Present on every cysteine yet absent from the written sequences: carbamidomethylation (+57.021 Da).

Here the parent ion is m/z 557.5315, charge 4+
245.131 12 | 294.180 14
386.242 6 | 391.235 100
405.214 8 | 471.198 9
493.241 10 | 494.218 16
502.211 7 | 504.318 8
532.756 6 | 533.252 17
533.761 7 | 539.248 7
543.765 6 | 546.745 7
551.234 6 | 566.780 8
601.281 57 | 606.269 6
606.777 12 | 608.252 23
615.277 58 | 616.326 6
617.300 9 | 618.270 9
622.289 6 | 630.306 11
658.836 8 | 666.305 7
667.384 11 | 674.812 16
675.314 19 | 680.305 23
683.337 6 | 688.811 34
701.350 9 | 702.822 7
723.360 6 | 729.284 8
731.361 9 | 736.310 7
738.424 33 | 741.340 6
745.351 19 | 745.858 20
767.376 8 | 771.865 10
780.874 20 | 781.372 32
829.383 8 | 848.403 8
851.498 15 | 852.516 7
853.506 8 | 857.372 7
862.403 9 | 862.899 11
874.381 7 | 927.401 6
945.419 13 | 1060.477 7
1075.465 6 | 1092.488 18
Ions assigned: 294.180: y2 +FK; 391.235: y3 +P; 504.318: y4 +I; 667.384: y5 +Y; 738.424: y6 +A; 851.498: y7 +I; 630.306: b5; 874.381: b7 +ED; 945.419: b8 +A; 1092.488: b9 +F; 546.745: b9++; 615.277: b10++ +H; 688.811: b11++ +F; 745.351: b12++ +I; 780.874: b13++ +A; 862.403: b14++ +Y; 741.340: b6-H2O; 927.401: b8-H2O; 1075.465: b9-NH3; 606.269: b10-H2O++; 680.305: b11-NH3++; 771.865: b13-H2O++; 245.131: int(PF); 386.242: int(EKK); 471.198: int(DAFH); 745.858: b12++ M+1; 781.372: b13++ M+1; 862.899: b14++ M+1
Rank 1: DEKKEEDAFHFIAYIPFK - 0.99
Chemical formula: C106H151N23O30
Share of listed intensity explained: 58%
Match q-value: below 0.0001
Order not fixed by the main ion series: D1-E5, E6-D7, F17-K18

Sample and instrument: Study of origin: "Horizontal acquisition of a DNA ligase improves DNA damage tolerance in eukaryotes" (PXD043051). Species sampled: Adineta vaga. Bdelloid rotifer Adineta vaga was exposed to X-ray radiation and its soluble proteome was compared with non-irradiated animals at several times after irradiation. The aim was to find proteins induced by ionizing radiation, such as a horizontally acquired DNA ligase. Recorded for this sample: material: whole animal soluble protein extract. The proteins underwent trypsin digestion. Measurements were performed with timsTOF Pro as the instrument.